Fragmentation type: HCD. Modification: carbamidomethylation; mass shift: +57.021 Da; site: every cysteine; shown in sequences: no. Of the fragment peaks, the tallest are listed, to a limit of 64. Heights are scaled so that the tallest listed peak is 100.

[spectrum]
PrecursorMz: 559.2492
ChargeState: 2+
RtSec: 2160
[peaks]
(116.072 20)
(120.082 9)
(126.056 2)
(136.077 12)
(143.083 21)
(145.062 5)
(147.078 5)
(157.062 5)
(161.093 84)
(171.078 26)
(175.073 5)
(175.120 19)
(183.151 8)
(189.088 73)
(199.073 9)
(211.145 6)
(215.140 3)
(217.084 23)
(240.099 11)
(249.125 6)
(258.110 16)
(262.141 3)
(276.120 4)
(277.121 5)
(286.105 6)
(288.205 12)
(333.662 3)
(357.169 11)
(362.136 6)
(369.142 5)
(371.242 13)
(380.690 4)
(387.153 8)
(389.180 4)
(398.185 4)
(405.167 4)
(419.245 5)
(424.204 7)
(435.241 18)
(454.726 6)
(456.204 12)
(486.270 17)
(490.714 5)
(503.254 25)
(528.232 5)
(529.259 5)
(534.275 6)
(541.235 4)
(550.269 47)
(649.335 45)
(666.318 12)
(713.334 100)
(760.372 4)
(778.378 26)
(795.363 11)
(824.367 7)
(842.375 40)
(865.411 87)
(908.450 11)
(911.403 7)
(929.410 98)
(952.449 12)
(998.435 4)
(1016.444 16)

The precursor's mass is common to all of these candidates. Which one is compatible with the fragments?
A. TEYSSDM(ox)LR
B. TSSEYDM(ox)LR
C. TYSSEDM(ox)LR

B.

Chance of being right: 99%
Labelled peaks: 136.077 immonium Y | 147.078 internal SS-28 | 157.062 internal SS-18 | 161.093 a2 | 171.078 b2-18 | 175.073 internal SS | 175.120 y1 | 189.088 b2 | 199.073 internal SE-18 | 217.084 internal SE | 258.110 b3-18 | 276.120 b3 | 288.205 y2 | 357.169 y5^2 | 371.242 y3-64 | 387.153 b4-18 | 405.167 b4 | 435.241 y3 | 456.204 y7-18^2 | 486.270 y4-64 | 550.269 y4 | 649.335 y5-64 | 713.334 y5 | 778.378 y6-64 | 824.367 y6-18 | 842.375 y6 | 865.411 y7-64 | 911.403 y7-18 | 929.410 y7 | 952.449 y8-64 | 998.435 y8-18 | 1016.444 y8